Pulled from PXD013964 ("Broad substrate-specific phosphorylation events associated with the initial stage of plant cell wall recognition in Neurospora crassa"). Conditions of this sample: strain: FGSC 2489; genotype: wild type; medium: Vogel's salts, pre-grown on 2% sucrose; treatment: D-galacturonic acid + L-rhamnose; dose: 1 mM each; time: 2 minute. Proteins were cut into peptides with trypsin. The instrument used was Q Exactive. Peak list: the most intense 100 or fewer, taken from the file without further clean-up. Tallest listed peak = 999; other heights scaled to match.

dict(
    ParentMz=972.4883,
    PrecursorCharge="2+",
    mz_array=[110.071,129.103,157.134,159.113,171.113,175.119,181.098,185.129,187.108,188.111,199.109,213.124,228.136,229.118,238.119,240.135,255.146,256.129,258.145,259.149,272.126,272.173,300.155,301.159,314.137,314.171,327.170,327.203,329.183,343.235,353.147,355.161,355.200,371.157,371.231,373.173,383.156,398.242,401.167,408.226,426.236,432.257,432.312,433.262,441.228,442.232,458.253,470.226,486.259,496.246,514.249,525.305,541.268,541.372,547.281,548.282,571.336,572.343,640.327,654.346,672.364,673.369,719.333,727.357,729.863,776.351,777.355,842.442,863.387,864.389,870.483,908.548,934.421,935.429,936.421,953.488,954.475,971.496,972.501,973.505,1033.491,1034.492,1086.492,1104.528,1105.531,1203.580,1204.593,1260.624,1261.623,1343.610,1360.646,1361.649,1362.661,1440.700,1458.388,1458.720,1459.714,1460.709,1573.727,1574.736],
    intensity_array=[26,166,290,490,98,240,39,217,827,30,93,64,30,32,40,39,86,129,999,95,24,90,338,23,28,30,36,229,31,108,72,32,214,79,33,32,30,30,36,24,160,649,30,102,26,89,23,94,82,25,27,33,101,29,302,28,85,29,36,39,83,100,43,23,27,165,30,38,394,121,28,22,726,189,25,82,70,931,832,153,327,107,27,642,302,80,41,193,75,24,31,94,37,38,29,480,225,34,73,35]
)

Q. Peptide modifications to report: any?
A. No, none.

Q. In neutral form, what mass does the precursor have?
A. (m/z − 1.00728) × 2 = 1942.962 Da.

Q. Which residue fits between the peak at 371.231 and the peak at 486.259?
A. Spacing 115.028 -> aspartate (D), residue mass 115.027.

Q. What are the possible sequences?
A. SVAIDPTGVAVASGGDDGTVR 99%

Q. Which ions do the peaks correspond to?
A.
157.134,internal AI-CO
159.113,a2
171.113,internal VA
175.119,y1
181.098,internal PT-H2O
185.129,internal AI
187.108,b2
188.111,b2 isotope
199.109,internal PT
228.136,internal GVA
229.118,internal ID
238.119,internal PTG-H2O
240.135,b3-H2O
256.129,internal PTG
258.145,b3
259.149,b3 isotope
300.155,internal AID
301.159,internal AID isotope
314.137,internal DPT
327.203,internal GVAV
329.183,internal TGVA
343.235,a4
355.200,internal PTGV
371.157,internal DPTG
371.231,b4
373.173,internal DGTV
426.236,internal PTGVA
432.257,y4
433.262,y4 isotope
486.259,b5
525.305,internal PTGVAV
547.281,y5
548.282,y5 isotope
719.333,y7
729.863,y16^2
776.351,y8
777.355,y8 isotope
863.387,y9
864.389,y9 isotope
934.421,y10
935.429,y10 isotope
1033.491,y11
1034.492,y11 isotope
1104.528,y12
1105.531,y12 isotope
1260.624,y14
1261.623,y14 isotope
1440.700,y16-H2O
1458.720,y16
1459.714,y16 isotope
1460.709,y16 2nd isotope

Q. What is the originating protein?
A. Ribosome biogenesis protein erb1 (erb1, Q7SEM3), residues 437 to 457.

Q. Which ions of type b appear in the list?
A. b2, b3, b4 and b5.

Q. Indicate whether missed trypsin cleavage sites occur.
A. None.